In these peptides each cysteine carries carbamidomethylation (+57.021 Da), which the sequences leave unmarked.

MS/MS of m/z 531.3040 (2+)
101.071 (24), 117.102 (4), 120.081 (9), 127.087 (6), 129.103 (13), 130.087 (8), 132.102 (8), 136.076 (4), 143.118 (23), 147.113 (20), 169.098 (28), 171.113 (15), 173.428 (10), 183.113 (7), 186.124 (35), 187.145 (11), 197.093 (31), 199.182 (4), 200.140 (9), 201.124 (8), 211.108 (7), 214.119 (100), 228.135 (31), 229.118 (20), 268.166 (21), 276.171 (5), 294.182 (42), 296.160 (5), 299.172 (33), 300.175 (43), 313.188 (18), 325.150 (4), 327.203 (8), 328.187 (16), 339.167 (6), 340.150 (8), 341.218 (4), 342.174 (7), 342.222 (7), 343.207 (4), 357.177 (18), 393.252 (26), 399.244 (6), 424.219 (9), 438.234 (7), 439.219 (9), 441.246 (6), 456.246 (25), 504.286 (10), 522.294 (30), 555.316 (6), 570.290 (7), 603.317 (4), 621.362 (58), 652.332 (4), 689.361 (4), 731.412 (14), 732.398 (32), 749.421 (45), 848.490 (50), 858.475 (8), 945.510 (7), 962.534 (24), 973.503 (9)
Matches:
- VNVQVEVFK	99%
PTMs: none; Formula: C49H80N12O14; Theoretical neutral mass: 1060.5917 Da; Cleavages seen: 8 of 8; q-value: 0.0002; Observed mass: 1060.593 Da
Peak annotations: 101.071 imm. Q | 120.081 imm. F | 129.103 y(1)-H2O | 130.087 y(1)-NH3 | 147.113 y(1) | 186.124 a(2) | 197.093 b(2)-NH3 | 200.140 internal VQ-CO | 201.124 internal VE-CO | 211.108 internal VE-H2O | 214.119 b(2) | 228.135 internal VQ | 229.118 internal VE | 276.171 y(2)-H2O | 294.182 y(2) | 296.160 b(3)-NH3 | 313.188 b(3) | 327.203 internal VQV | 328.187 internal VEV | 339.167 internal QVE-H2O | 357.177 internal QVE | 393.252 y(3) | 424.219 b(4)-NH3 | 441.246 b(4) | 456.246 internal VQVE | 504.286 y(4)-H2O | 522.294 y(4) | 621.362 y(5) | 652.332 b(6)-NH3 | 731.412 y(6)-H2O | 732.398 y(6)-NH3 | 749.421 y(6) | 848.490 y(7) | 945.510 y(8)-NH3 | 962.534 y(8)

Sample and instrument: The sample material stems from Arabidopsis thaliana. RNA polymerase V was affinity purified from an Arabidopsis thaliana T87 cell line stably expressing FLAG-tagged NRPE1 and analysed by LC-MS/MS to confirm its subunit composition, supporting a cryo-EM structure of the Pol V elongation complex bound to KTF1. A single run was acquired. Anti-FLAG affinity purification of Pol V from T87 cells, anion exchange, filter-aided urea/IAA processing, trypsin digestion; C18 nanoLC 60 min gradient, Q Exactive data-dependent top 10 HCD. Conditions of this sample: strain: T87 cell line; material: cultured cells; genotype: stably expressing 3xFLAG-10xHis-NRPE1 and GFP; extract: anti-FLAG affinity purified Pol V complex; medium: JPL3 medium. Cleaved with trypsin. These are HCD spectra acquired on Q Exactive.